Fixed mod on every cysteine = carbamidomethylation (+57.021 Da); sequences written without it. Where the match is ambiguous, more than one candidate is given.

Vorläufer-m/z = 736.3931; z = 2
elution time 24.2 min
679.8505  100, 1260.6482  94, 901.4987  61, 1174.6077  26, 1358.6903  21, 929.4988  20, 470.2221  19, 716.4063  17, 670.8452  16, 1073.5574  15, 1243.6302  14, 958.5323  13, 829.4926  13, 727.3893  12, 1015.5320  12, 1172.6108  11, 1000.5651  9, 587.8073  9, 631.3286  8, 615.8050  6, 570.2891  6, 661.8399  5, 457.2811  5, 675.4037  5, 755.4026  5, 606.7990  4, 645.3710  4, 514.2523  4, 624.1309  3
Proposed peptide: IPSTDEIADRINK, 0.99
Modifications: none; Elemental formula: C62H106N18O23; Theoretical neutral mass: 1470.7678 Da; Matched intensity: 51%; Bond coverage: 8 of 12; Precursor neutral mass: 1470.772 Da
Interpreted peaks: 514.2523 -> b5; 587.8073 -> y10 2+; 631.3286 -> y11 2+; 645.3710 -> y5; 670.8452 -> y12-H2O 2+; 679.8505 -> y12 2+; 716.4063 -> y6; 727.3893 -> p-H2O 2+; 829.4926 -> y7; 958.5323 -> y8; 1073.5574 -> y9; 1174.6077 -> y10; 1243.6302 -> y11-H2O; 1358.6903 -> y12

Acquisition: Species: Arabidopsis thaliana. Conditions of this sample: material: rosette leaf, StrepTactin affinity eluate. Peptides were generated by digestion with trypsin. Instrument for these spectra: Q Exactive.